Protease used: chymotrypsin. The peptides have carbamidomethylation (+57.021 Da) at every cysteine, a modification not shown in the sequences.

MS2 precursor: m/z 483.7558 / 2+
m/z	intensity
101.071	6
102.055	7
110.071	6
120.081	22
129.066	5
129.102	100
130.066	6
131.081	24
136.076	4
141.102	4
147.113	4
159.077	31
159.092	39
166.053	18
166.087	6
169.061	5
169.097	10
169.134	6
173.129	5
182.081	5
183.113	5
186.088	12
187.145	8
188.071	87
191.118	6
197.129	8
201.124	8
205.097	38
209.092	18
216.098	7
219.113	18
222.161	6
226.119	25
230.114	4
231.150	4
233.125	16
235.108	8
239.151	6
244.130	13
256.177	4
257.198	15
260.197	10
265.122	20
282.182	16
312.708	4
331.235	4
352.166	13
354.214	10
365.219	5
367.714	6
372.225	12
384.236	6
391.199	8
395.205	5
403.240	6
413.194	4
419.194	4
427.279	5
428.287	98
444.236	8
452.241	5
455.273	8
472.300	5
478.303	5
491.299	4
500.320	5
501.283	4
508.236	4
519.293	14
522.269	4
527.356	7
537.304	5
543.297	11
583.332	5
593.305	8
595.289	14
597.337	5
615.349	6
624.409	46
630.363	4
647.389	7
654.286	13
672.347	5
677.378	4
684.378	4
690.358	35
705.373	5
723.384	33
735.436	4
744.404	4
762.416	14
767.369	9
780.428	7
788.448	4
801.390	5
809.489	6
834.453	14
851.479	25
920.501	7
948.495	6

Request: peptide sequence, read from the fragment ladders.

The precursor, m/z 483.7558 with charge state 2+, has neutral mass 965.497 Da.

Reading the y ions from the C-terminus, with water plus a proton (19.018) as the start:
y1 205.097: +186.079 = W
y2 352.166: +147.069 = F
y4 595.289: +243.123 = maybe D + K, or R + S; order not shown
y5 723.384: +128.095 = K
y6 851.479: +128.095 = K
From: last y ion; to: whole peptide (MH+); difference: 115.03 = D

b fragments, read from the N-terminus, starting with one proton (1.007):
b2 244.130: +243.123 = maybe D + K, or R + S; order not shown
b3 372.225: +128.095 = K
b4 500.320: +128.095 = K
b5 615.349: +115.029 = D
b6 762.416: +147.067 = F
Remainder from the last b ion to MH+ minus water: 186.08 = W

For the matched peptide, DKKKDFW, the calculated mass is 965.497 Da.

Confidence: firm
Identified fragments:
159.09 immonium W
205.10 y1
723.38 y5
226.12 b2-H2O
851.48 y6
120.08 immonium F
762.42 b6
519.29 int KKDF
834.45 y6-NH3
595.29 y4
244.13 b2
352.17 y2
372.23 b3
354.21 b3-H2O
391.20 int KDF
615.35 b5
597.34 b5-H2O
705.37 y5-H2O
500.32 b4
744.40 b6-H2O